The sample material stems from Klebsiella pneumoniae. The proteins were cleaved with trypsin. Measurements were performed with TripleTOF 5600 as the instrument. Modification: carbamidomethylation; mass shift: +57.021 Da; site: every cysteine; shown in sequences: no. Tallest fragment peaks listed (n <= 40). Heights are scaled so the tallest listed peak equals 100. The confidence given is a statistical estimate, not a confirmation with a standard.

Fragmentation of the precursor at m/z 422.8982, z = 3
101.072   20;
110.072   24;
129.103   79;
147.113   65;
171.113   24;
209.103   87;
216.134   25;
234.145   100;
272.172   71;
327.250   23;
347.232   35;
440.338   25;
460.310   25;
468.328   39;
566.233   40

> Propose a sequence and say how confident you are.
1) AHGGENIQIISK (confident, 99%)

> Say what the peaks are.
| m/z | ion |
|---|---|
| 101.072 | Imm-Q |
| 110.072 | Imm-H |
| 129.103 | y1-H2O+ |
| 147.113 | y1+ |
| 209.103 | b2+ |
| 216.134 | y2-H2O+ |
| 234.145 | y2+ |
| 347.232 | y3+ |
| 460.310 | y4+ |
| 566.233 | b6+ |

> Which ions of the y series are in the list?
y1, y2, y3 and y4.

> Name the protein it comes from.
Pyruvate kinase (pykF, A0A483X0U3), residues 209 to 220 (other genes whose proteins hold it: 4).

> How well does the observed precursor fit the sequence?
Calculated m/z: 422.8982; error: 0.0 ppm.

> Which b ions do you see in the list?
b2 and b6.